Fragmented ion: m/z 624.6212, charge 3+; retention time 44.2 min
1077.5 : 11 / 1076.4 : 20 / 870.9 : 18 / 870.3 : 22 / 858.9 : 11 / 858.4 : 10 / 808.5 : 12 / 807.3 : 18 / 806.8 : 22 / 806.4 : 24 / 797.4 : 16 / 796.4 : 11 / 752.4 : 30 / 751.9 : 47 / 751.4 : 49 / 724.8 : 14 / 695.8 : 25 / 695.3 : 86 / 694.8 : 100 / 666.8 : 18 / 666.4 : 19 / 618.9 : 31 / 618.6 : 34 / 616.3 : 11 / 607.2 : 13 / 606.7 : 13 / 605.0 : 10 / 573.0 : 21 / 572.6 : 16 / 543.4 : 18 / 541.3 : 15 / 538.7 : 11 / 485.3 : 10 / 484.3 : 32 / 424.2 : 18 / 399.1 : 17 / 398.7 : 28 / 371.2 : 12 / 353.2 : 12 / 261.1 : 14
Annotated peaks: 261.1 [y2 +KN]; 424.2 [y3 +Y]; 796.4 [y6 +PFQ]; 1076.4 [b10]; 538.7 [b10++]; 724.8 [b13++ +PFQ]; 806.4 [b14++ +Y]; 870.3 [b15++ +K]; 797.4 [b14-H2O++]; 618.6 [precursor-H2O+++]; 1077.5 [b10 13C]
Proposed peptides:
* TCLLNETGDEPFQYKN, probability 85%
Mods: none
Elemental formula: C81H122N20O29S
Calculated mass: 1870.8407 Da
Mass error: +0.6 ppm
Intensity explained: 21%
Backbone bonds with an ion: 4 of 15
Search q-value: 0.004
Neutral mass: 1870.842 Da
Residues whose order the peaks leave open: T1-E10, P11-Q13

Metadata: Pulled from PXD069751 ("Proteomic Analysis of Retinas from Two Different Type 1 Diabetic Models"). Material from Mus musculus was analysed. Conditions of this sample: material: retina. The peptides result from digestion with trypsin. Acquisition details: instrument Orbitrap Eclipse, fragmentation CID. The fragment scans are low resolution (about ±0.5 m/z).